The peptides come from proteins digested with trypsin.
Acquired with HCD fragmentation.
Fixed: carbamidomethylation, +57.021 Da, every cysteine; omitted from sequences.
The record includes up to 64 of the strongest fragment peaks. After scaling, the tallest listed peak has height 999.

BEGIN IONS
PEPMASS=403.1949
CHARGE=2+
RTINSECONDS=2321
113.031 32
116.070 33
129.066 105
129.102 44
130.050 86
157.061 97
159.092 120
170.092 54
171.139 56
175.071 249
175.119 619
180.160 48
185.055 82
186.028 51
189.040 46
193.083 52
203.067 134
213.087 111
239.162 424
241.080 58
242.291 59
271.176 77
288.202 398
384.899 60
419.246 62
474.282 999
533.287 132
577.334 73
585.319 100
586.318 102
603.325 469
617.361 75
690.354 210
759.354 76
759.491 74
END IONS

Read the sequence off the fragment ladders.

The precursor ion (m/z 403.1949, charge 2+) has a neutral mass of 804.375 Da.

y ions in order from the C-terminus, measured from water plus a proton (19.018):
y1 175.119: +156.101 = R
y2 288.202: +113.083 = L/I
y3 474.282: +186.080 = W
y4 603.325: +129.043 = E
y5 690.354: +87.029 = S
Last y -> MH+ (whole peptide): 115.03 = D

Peptide match DSEWIR; calc. mass 804.377 Da. The ladders do not distinguish L from I.

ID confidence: high
What each peak is:
175.119 y1
288.202 y2
474.282 y3
603.325 y4
690.354 y5
203.067 b2
271.176 y2-NH3
585.319 y4-H2O
185.055 b2-H2O
175.071 a2
159.092 immonium W